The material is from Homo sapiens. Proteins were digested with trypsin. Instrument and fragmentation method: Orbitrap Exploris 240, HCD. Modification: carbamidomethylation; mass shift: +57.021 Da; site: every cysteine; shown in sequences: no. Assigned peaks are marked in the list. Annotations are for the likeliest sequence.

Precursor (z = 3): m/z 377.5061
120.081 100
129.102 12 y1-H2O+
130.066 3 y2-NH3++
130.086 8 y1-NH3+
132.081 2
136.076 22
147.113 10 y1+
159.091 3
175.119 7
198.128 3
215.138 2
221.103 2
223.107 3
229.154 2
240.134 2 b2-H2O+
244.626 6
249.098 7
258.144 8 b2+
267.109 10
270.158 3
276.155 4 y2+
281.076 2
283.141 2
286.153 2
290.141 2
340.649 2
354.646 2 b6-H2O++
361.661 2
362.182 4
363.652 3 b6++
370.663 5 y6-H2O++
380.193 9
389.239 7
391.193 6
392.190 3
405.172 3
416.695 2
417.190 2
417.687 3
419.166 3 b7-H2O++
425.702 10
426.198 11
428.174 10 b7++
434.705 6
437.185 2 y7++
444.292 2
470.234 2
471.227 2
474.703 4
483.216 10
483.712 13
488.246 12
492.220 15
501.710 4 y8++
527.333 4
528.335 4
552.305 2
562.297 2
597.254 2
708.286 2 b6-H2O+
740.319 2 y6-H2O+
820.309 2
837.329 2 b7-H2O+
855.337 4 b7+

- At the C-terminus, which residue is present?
  Lysine, i.e. K.

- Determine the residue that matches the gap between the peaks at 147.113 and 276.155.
  The match is glutamate (E): gap 129.042, residue mass 129.043.

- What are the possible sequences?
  {"KEDTDHEEK": "strong, 95%"}

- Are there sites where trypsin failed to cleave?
  Missed after K1; count 1.

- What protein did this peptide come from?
  PC4 and SFRS1-interacting protein (PSIP1, O75475), residues 119 to 127.

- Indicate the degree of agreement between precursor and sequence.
  The expected m/z is 377.5035, making the error +6.8 ppm.